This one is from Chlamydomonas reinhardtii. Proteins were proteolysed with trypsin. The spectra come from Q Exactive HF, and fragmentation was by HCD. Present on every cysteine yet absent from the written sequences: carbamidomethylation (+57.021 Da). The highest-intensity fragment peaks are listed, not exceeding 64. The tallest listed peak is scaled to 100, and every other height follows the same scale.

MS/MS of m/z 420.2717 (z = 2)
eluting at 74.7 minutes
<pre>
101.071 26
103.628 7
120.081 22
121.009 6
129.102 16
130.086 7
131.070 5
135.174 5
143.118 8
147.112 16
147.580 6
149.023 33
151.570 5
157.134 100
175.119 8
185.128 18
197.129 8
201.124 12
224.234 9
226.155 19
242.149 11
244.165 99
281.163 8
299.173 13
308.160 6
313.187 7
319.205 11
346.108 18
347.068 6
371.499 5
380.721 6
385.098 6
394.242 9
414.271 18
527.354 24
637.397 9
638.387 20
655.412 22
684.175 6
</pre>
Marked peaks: y1 +K (147.11); y2 +P (244.17); y4 +GL (414.27); y5 +L (527.35); y6 +Q (655.41); b2 +AL (185.13); b3 +Q (313.19); y1-H2O (129.10); y1-NH3 (130.09); y2-H2O (226.16); y6-NH3 (638.39); a2 (157.13); int LQ (242.15); int QLG (299.17); imm. Q (101.07)
Peptide call: ALQLGLPK
Chance of being right: 0.99
Other candidates: none in contention
Formula: C39H70N10O10; Theoretical neutral mass: 838.5276 Da; Mass error: +1.4 ppm; Explained intensity: 65%; From protein: Dynein axonemal heavy chain 7 (CHLRE_05g244250v5, A0A2K3DSC5); Measured neutral mass: 838.529 Da; Stretches of unproven order: A1-L2, G5-L6